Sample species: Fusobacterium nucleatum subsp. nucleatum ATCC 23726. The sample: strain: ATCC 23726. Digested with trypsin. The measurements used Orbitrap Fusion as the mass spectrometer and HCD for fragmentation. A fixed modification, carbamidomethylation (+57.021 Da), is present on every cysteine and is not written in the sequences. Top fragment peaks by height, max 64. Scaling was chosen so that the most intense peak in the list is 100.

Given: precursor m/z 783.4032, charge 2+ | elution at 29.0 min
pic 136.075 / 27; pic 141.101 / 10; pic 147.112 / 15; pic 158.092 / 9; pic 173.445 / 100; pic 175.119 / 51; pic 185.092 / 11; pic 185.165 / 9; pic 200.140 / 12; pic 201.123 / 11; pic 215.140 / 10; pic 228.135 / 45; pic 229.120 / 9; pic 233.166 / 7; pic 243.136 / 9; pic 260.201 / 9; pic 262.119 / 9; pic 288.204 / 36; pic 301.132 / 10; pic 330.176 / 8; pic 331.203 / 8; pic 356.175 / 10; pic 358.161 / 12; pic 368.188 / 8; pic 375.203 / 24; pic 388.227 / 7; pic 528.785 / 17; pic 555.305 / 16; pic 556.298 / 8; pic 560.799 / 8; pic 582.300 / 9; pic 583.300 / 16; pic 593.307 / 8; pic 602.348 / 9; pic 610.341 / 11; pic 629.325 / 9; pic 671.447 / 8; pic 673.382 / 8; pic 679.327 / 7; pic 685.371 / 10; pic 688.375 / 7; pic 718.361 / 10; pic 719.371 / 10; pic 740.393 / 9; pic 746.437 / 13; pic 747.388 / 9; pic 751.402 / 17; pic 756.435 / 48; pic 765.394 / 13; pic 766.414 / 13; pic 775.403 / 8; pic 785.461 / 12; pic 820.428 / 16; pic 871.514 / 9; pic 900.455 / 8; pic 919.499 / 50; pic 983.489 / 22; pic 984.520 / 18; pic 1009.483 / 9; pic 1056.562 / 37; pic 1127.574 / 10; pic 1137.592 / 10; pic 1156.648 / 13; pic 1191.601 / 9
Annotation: 175.12 = y1 | 919.50 = y9-64 | 756.44 = y8-64 | 228.14 = b2 | 1056.56 = y10-64 | 136.08 = immonium Y | 375.20 = b3 | 983.49 = y9 | 751.40 = precursor-64(2+) | 555.31 = a5 | 820.43 = y8 | 583.30 = b5 | 200.14 = a2 | 1191.60 = y11 | 158.09 = y1-17 | 331.20 = y3 | 388.23 = y4
Ranking: {"LNFAHYAM(+15.99)TLGGVR": "90%"}
Modified residues: oxidation on M8; Intensity explained: 41%; Backbone bonds with an ion: 7 of 13; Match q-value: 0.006; Source protein: Cys/Met metabolism PLP-dependent enzyme (HMPREF0397_2021, D5RFN6); Location: 329-342; Species: Fusobacterium nucleatum; Neutral mass: 1564.792 Da; Stretches of unproven order: L1-N2, A4-H5, A7-L10, G12-V13